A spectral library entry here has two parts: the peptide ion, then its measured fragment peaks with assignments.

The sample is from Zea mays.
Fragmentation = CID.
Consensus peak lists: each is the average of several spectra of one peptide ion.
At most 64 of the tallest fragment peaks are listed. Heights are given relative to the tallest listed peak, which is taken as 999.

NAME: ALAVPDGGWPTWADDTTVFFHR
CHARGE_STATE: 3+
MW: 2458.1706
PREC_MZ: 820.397
ProductMz, int, annotation
1052.9648, 999, y18++
927.4719, 434, 
256.1607, 340, b3+
1041.5260, 316, 
702.3113, 222, 
849.4285, 214, 
984.0153, 183, 
355.2277, 146, b4+
482.2157, 138, 
792.8863, 130, 
327.2323, 128, a4+
373.2020, 127, 
796.8673, 120, y13++
1098.0668, 111, 
485.2060, 107, 
606.3055, 102, y4+
822.7519, 96, 
898.9631, 90, 
500.2266, 89, 
1133.5876, 89, 
742.3624, 69, 
652.3200, 68, 
595.2992, 65, 
735.3348, 64, y19+++
946.9272, 60, y16++
751.3871, 58, 
272.1186, 52, 
514.2039, 51, 
705.3723, 50, y5+
907.4658, 50, y7+
1137.5168, 49, y9+
1102.4967, 48, y19++
1004.4426, 47, y17++
769.3960, 47, 
1208.5529, 46, y10+
459.2379, 44, y3+
711.2975, 44, 
1022.4917, 44, y8+
806.4193, 43, y6+
1043.9611, 40, y18-H2O++
890.4041, 40, 
1592.7294, 26, y13+
$$$$
Reliability: very high, 99%

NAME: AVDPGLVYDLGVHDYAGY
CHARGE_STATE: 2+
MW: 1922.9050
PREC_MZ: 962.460
ProductMz, int, annotation
819.8813, 999, y15++
652.3569, 544, b7+
553.2872, 418, b6+
877.3933, 398, y16++
1272.5372, 293, y11+
881.3638, 204, y8+
725.2760, 191, y6+
994.4537, 171, y9+
1109.4716, 155, y10+
1371.6104, 153, y12+
815.4168, 142, b8+
383.1844, 113, b4+
953.9415, 108, parent-NH3++
440.2058, 98, b5+
871.9082, 95, b17++
700.8361, 89, 
930.4457, 81, b9+
367.2263, 79, int PGLV
1043.5303, 78, b10+
843.3992, 76, b16++
525.2963, 76, a6+
708.3929, 73, 
286.1332, 72, b3+
953.4389, 67, parent-H2O++
787.3549, 59, 
976.5428, 57, 
758.3438, 55, 
760.3356, 54, 
808.3830, 53, 
824.3448, 52, y7+
340.1436, 44, 
339.2320, 41, 
729.8477, 40, 
1035.4559, 40, 
729.3421, 38, 
1034.4390, 37, 
268.1589, 36, int PGL
441.2017, 35, b5+ M+1
700.3834, 34, 
723.3321, 33, 
875.3645, 30, 
665.8183, 29, 
932.4476, 29, 
646.3204, 29, 
1638.7642, 28, y15+
868.3976, 27, y16-H2O++
780.8950, 25, 
1133.5081, 25, 
484.2593, 24, 
368.2251, 22, int PGLV M+1
807.8822, 22, b15++
927.9312, 21, 
588.2204, 20, y5+
829.9129, 18, 
822.8718, 16, 
761.3486, 16, 
736.3487, 15, 
438.2603, 15, 
811.3759, 15, 
726.3460, 13, b14++
$$$$
Reliability: very high, 99%